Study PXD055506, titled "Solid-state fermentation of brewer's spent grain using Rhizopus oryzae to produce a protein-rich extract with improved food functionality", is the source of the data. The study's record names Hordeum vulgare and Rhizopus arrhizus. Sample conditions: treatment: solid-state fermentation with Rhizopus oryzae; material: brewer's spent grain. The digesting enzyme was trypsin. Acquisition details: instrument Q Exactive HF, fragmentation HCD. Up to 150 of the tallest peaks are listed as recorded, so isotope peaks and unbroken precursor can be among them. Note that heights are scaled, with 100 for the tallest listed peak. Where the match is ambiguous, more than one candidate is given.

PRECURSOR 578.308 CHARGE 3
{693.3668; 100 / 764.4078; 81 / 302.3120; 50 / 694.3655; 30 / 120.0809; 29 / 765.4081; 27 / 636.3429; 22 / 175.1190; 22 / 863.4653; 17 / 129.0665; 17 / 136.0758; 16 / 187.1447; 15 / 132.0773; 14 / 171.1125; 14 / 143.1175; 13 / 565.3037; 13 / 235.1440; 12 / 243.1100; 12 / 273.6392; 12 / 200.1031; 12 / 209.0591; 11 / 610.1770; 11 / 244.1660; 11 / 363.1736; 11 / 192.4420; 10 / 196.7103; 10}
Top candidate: NQEASVIGAVAGAQYVR
Reliability: high
Modified residues: none; Bonds covered: 7 of 16; Measured neutral mass: 1731.902 Da; Stretches of unproven order: N1-Q2, E3-A9, Q14-V16
Explained peaks: GA internal at 129.07, immonium Y at 136.08, IG-CO internal at 143.12, IG internal at 171.11, y1+ at 175.12, AQ internal at 200.10, b2+ at 243.11, y4+ at 565.30, y5+ at 636.34, y6+ at 693.37, y6+ iso1 at 694.37, y7+ at 764.41, y7+ iso1 at 765.41, y8+ at 863.47